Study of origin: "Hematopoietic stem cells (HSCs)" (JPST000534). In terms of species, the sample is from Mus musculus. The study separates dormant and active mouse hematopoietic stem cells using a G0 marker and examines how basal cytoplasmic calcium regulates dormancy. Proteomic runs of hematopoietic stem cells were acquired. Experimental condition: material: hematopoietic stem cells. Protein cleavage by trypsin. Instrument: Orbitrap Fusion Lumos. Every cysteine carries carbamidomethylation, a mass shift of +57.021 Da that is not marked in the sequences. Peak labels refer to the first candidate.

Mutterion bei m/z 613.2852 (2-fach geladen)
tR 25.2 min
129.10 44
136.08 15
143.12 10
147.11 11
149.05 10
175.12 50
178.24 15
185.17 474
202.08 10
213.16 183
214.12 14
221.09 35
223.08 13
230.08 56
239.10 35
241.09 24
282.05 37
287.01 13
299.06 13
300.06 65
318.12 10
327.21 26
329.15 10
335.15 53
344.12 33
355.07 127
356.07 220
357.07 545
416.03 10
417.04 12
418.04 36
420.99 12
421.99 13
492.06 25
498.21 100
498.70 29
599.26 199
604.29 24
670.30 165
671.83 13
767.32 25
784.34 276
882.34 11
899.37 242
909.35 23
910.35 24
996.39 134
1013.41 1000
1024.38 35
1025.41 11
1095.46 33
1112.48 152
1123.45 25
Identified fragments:
- 1013.41: y(8)
- 185.17: a(2)
- 784.34: y(6)
- 899.37: y(7)
- 599.26: y(4)
- 213.16: b(2)
- 670.30: y(5)
- 1112.48: y(9)
- 996.39: y(8)-NH3
- 498.21: y(3)
- 230.08: internal ND
- 335.15: y(2)
- 175.12: y(1)
- 1095.46: y(9)-NH3
- 344.12: internal NDN
- 498.70: y(8)-NH3 2+
- 327.21: b(3)
- 767.32: y(6)-NH3
- 136.08: Imm-Y
- 214.12: internal VN
- 882.34: y(7)-NH3
- 329.15: internal VND
- 202.08: internal ND-CO
- 318.12: y(2)-NH3
Best candidate: IVNDNATYCR
ID confidence: 99%
Molecular formula: C50H80N16O18S
Theoretical neutral mass: 1224.5557 Da
Share of listed intensity explained: 69%
Cleavages seen: 9 of 9
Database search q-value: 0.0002
Neutral mass: 1224.556 Da
Residues whose order the peaks leave open: none